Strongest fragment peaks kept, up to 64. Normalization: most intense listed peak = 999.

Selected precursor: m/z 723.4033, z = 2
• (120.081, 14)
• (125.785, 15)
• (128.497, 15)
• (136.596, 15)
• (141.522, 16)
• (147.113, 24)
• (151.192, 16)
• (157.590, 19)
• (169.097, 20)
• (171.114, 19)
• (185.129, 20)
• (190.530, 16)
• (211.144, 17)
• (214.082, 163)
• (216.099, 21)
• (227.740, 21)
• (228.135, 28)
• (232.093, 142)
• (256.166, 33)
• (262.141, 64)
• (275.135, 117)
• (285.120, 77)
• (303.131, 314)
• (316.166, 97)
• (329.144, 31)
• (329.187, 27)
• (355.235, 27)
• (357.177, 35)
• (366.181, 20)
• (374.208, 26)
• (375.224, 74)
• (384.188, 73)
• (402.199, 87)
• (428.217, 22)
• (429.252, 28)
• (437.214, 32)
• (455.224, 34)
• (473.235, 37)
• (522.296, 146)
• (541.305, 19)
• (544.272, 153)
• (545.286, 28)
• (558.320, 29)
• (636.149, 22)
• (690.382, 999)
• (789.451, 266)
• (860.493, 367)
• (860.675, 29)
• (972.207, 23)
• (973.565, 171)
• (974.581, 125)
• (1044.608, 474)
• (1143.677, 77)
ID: SSGAVALAVPAFLDK (prob. 99%)
Calculated monoisotopic mass: 1444.7926 Da
Precursor mass error: -0.4 ppm
Intensity explained: 84%
Bond coverage: 11 of 14
Peaks accounted for: immonium F (120.081), y(1) (147.113), internal PA (169.097), internal AV (171.114), internal AL (185.129), b(3)-H2O (214.082), internal SGA (216.099), internal GAV (228.135), b(3) (232.093), internal ALA (256.166), y(2) (262.141), a(4) (275.135), b(4)-H2O (285.120), b(4) (303.131), internal PAF (316.166), internal AVAL (355.235), y(3) (375.224), b(5)-H2O (384.188), b(5) (402.199), internal PAFL (429.252), b(6)-H2O (455.224), b(6) (473.235), y(4) (522.296), y(6) (690.382), y(7) (789.451), y(8) (860.493), y(9) (973.565), y(10) (1044.608), y(11) (1143.677)

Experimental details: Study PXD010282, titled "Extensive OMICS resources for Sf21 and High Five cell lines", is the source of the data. The study's record names Spodoptera frugiperda and Trichoplusia ni. Experimental condition: strain: High Five; material: cells; extract: tryptic peptides, high pH reversed-phase prefractionated; method: MaxQuant Andromeda peak list, HCD FTMS. The protein sample was treated with trypsin for digestion. Multiply charged fragments may be listed at their singly charged m/z, since the data were charge-deconvoluted.